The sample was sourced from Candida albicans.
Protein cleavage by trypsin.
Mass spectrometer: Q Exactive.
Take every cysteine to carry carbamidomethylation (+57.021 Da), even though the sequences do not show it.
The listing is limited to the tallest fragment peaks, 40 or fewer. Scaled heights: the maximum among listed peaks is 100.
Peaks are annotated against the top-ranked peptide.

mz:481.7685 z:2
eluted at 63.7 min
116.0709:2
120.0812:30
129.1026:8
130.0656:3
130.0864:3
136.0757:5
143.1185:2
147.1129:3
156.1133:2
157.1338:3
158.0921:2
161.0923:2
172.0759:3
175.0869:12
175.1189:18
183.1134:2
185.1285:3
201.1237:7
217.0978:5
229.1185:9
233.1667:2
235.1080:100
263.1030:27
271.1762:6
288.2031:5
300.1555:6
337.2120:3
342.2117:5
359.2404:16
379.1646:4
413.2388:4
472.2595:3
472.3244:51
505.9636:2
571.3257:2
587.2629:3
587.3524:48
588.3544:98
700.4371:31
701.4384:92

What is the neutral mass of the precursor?
961.522 Da, obtained as 2 × (m/z − 1.00728).

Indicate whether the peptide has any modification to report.
No modifications to list.

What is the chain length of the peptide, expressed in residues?
8 residues long.

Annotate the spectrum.
ion	m/z
y1	175.1189
y2	288.2031
y3	359.2404
y4	472.3244
y5	587.3524
y6	700.4371
b2	263.1030
y1-NH3	158.0921
y2-NH3	271.1762
y3-NH3	342.2117
a2	235.1080
IA-CO internal	157.1338
IA internal	185.1285
ID-CO internal	201.1237
ID internal	229.1185
DIA internal	300.1555
IDIA internal	413.2388
imm(F)	120.0812

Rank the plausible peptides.
1. DFIDIAIR (99%)